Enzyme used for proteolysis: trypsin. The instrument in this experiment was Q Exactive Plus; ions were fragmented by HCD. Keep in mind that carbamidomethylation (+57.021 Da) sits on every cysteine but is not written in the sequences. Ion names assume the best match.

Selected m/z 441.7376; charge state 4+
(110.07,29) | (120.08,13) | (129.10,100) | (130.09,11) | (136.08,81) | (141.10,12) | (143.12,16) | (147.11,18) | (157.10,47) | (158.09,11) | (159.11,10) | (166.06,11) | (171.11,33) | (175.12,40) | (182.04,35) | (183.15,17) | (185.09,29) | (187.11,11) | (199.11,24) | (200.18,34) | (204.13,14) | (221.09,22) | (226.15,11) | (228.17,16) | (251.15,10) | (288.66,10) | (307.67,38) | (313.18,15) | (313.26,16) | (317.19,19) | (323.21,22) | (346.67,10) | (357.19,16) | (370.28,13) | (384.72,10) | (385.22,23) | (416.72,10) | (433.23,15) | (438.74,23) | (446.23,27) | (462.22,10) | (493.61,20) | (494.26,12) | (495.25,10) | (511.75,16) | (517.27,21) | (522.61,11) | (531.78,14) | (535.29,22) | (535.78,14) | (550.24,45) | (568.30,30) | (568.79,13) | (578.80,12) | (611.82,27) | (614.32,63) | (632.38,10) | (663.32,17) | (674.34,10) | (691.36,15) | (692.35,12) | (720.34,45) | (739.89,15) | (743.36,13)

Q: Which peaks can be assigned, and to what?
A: y6 614.32, y1 175.12, y6++ 307.67, a2 171.11, y4 446.23, b2 199.11, y10++ 535.29, int PPK 323.21, y5 517.27, y14+++ 493.61, y3 317.19, y10+++ 357.19, y13++ 691.36, y14++ 739.89, int PKS 313.18, y7 743.36, y11++ 578.80, y15+++ 522.61, y1-NH3 158.09

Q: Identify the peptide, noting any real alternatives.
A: TPSPPKSPTKEPAEAAR
Chance of being right: 99%
Competing matches: none